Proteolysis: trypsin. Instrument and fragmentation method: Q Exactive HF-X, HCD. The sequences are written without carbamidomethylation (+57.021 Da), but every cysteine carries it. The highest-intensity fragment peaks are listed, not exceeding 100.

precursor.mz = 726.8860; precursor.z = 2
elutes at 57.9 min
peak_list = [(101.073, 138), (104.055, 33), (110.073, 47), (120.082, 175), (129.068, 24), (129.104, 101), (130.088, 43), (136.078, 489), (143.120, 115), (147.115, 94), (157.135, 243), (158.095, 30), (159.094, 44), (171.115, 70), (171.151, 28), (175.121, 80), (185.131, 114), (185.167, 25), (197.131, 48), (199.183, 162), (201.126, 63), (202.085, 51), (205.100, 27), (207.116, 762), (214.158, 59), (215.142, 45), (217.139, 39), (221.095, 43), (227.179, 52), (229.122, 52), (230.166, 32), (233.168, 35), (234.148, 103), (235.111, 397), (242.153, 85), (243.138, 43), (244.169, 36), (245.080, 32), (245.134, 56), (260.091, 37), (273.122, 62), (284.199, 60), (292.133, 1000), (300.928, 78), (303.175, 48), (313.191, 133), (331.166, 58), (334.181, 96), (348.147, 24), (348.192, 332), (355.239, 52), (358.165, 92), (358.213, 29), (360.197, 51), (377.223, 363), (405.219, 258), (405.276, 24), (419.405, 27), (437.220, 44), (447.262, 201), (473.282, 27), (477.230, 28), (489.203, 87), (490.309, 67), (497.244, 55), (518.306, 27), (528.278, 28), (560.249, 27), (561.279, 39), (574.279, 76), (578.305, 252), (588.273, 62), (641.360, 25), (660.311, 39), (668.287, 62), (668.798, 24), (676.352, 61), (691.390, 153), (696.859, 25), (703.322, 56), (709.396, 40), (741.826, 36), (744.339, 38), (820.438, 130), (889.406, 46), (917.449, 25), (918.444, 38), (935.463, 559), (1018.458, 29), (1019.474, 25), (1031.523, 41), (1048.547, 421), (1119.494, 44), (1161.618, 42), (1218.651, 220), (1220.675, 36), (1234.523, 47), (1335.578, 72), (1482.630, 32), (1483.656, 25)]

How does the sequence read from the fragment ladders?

The precursor has m/z 726.8860 and charge 2+, which gives a neutral mass of 1451.757 Da.

y ions read from the C-terminal end; the starting point is water plus a proton (19.018):
y1 147.115: +128.097 = K
y2 234.148: +87.033 = S
y3 348.192: +114.044 = N
y4 447.262: +99.070 = V
y5 578.305: +131.043 = M
y6 691.390: +113.085 = L/I
y7 820.438: +129.048 = E
y8 935.463: +115.025 = D
y9 1048.547: +113.084 = L/I
y11 1218.651: +170.104 = a gap that could be A + V, or G + L/I
From: last y ion; to: whole peptide (MH+); difference: 234.11 = a gap that could be A + Y, or F + S, or H + P

Beginning at a proton (1.007), read the b ions from the N-terminus:
b2 235.111: +234.104 = a gap that could be A + Y, or F + S, or H + P
b3 292.133: +57.022 = G
b4 405.219: +113.086 = L/I
b5 518.306: +113.087 = L/I

Partial sequence: [234.104]GLLDELMVNSK. L = Leu or Ile.

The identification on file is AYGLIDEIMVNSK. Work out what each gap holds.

234.104 = AY (calculated 234.100)
Calculated mass 1451.733 Da; observed 1451.757 Da.

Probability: 0.99
What each peak is: y1 (147.115); y2 (234.148); y3 (348.192); y4 (447.262); y5 (578.305); y6 (691.390); y7 (820.438); y8 (935.463); y9 (1048.547); y11 (1218.651); b2 (235.111); b3 (292.133); b4 (405.219); b5 (518.306); y1-18 (129.104); y1-17 (130.088); y3-17 (331.166); y5-17 (561.279); y8-18 (917.449); y8-17 (918.444); y9-17 (1031.523); a2 (207.116); a4 (377.223); a5 (490.309); int(GL-28) (143.120); int(GL) (171.115); int(LI-28) (199.183); int(ID-28) (201.126); int(NS) (202.085); int(EI-28) (215.142); int(IM-28) (217.139); int(YG) (221.095); int(LI) (227.179); int(ID) (229.122); int(EI) (243.138); int(DE) (245.080); int(IM) (245.134); int(GLI) (284.199); int(YGL) (334.181); int(IDE) (358.165); imm M (104.055); imm Y (136.078)